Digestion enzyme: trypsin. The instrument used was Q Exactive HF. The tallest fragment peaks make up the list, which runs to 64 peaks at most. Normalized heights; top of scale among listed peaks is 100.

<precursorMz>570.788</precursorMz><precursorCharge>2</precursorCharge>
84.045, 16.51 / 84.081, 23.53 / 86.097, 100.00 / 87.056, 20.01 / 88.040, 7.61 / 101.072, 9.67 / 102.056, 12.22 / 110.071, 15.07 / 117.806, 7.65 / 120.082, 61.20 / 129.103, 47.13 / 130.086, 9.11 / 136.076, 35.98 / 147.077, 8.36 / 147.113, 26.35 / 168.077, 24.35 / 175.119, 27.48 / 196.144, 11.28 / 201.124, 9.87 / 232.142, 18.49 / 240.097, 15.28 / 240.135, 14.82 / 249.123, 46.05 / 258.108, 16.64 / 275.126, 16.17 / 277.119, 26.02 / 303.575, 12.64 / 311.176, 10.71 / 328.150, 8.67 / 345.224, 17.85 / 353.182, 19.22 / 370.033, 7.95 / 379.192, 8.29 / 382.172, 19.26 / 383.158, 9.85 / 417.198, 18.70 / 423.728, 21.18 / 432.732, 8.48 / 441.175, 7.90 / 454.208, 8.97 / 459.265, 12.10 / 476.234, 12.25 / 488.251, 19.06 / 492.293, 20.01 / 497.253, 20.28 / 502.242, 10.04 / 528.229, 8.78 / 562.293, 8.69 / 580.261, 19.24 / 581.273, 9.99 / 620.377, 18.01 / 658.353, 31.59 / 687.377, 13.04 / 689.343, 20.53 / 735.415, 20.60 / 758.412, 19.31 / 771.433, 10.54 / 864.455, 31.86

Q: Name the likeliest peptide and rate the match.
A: FEEDKFLGR
Probability correct: 99%
Also possible: none in contention

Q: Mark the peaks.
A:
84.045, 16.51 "Imm-E-H2O" / 84.081, 23.53 "Imm-K-NH3" / 86.097, 100.00 "Imm-L/I" / 87.056, 20.01 "none" / 88.040, 7.61 "Imm-D" / 101.072, 9.67 "none" / 102.056, 12.22 "Imm-E" / 110.071, 15.07 "none" / 117.806, 7.65 "none" / 120.082, 61.20 "Imm-F" / 129.103, 47.13 "none" / 130.086, 9.11 "none" / 136.076, 35.98 "none" / 147.077, 8.36 "none" / 147.113, 26.35 "none" / 168.077, 24.35 "none" / 175.119, 27.48 "y1+" / 196.144, 11.28 "none" / 201.124, 9.87 "none" / 232.142, 18.49 "y2+" / 240.097, 15.28 "none" / 240.135, 14.82 "none" / 249.123, 46.05 "a2+" / 258.108, 16.64 "none" / 275.126, 16.17 "none" / 277.119, 26.02 "b2+" / 303.575, 12.64 "none" / 311.176, 10.71 "none" / 328.150, 8.67 "none" / 345.224, 17.85 "y3+" / 353.182, 19.22 "none" / 370.033, 7.95 "none" / 379.192, 8.29 "none" / 382.172, 19.26 "none" / 383.158, 9.85 "none" / 417.198, 18.70 "none" / 423.728, 21.18 "y7-H2O++" / 432.732, 8.48 "y7++" / 441.175, 7.90 "none" / 454.208, 8.97 "none" / 459.265, 12.10 "none" / 476.234, 12.25 "none" / 488.251, 19.06 "y8-H2O++" / 492.293, 20.01 "y4+" / 497.253, 20.28 "y8++" / 502.242, 10.04 "none" / 528.229, 8.78 "none" / 562.293, 8.69 "none" / 580.261, 19.24 "none" / 581.273, 9.99 "none" / 620.377, 18.01 "none" / 658.353, 31.59 "none" / 687.377, 13.04 "none" / 689.343, 20.53 "none" / 735.415, 20.60 "y6+" / 758.412, 19.31 "none" / 771.433, 10.54 "none" / 864.455, 31.86 "y7+"

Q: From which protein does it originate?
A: Prostaglandin-H2 D-isomerase (PTGDS, O02853), residues 34 to 42.

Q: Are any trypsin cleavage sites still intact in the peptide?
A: 1 missed: after K5.

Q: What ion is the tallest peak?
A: At m/z 86.097: Imm-L/I, corresponding to the immonium ion of leucine or isoleucine.